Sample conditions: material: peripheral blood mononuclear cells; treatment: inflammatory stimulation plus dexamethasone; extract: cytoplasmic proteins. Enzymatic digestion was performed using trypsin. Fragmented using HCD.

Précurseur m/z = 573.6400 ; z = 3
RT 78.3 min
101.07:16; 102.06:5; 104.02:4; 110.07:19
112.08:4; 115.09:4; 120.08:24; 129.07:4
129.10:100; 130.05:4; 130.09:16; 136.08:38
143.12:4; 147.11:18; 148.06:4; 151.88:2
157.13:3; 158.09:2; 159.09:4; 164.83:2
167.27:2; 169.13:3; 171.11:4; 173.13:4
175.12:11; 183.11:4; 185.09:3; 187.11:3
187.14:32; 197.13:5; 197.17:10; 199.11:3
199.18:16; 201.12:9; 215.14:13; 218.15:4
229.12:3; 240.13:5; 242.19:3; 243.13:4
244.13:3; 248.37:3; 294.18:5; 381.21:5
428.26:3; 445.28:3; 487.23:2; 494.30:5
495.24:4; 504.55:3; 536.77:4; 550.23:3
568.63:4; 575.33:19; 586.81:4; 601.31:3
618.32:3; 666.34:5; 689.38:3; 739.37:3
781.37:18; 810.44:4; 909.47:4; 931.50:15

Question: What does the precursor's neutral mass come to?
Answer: With 1.00728 as the proton mass, (m/z − 1.00728) × 3 = 1717.898 Da.

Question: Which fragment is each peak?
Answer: 147.11 (y1 +K) | 294.18 (y2 +F) | 381.21 (y3 +S) | 494.30 (y4 +L) | 666.34 (y6 +GD) | 781.37 (y7 +N[Deamidated]) | 909.47 (y8 +K) | 536.77 (y9(2+) +Y) | 739.37 (y12(2+) +IEY) | 242.19 (b2 +KL) | 810.44 (b6) | 129.10 (y1-H2O) | 130.09 (y1-NH3) | 169.13 (b3-H2O(2+)) | 102.06 (imm(E)) | 120.08 (imm(F)) | 136.08 (imm(Y))

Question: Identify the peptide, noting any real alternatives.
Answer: KLIEYYKN[Deamidated]GDLSFK
Posterior probability: 0.99

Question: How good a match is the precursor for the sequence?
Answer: Expected m/z 573.6382; deviation +3.2 ppm.

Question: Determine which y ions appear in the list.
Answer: y1, y2, y3, y4, y6, y7, y8, y9 and y12.